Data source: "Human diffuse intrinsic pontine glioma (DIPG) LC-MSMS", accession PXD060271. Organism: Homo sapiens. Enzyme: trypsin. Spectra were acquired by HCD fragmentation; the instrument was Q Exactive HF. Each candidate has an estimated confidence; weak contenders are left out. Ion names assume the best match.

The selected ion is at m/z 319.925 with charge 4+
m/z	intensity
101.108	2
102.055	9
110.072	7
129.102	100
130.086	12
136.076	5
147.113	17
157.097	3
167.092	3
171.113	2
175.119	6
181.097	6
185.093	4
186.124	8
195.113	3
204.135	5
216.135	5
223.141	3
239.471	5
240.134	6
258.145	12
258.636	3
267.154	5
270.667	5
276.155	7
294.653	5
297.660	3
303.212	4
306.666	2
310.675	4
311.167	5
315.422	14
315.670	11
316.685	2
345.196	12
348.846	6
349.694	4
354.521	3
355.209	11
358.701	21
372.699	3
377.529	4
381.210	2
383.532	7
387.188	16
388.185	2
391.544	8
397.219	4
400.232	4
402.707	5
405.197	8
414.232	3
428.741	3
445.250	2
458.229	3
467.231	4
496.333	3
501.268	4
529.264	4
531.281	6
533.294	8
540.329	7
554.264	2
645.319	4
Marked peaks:
| m/z | ion |
|---|---|
| 147.113 | y1 +K |
| 533.294 | y4 +E[Carbamidomethyl]LS |
| 387.188 | b3 +EEK |
| 458.229 | b4 +A |
| 372.699 | b7(2+) +KAS |
| 377.529 | b10(3+) +E[Carbamidomethyl]LS |
| 129.102 | y1-18 |
| 130.086 | y1-17 |
| 216.135 | y2-18 |
| 258.145 | y4-18(2+) |
| 258.636 | y4-17(2+) |
| 185.093 | b3-18(2+) |
| 102.055 | a1 |
| 315.422 | prec-18(4+) |
| 315.670 | prec-17(4+) |
| 101.108 | immonium K |
Peptide matches: {"EEKAKASE[Carbamidomethyl]LSK": "unlikely, 35%", "another sequence or form": "likely, 65%"}
Precursor neutral mass: 1275.671 Da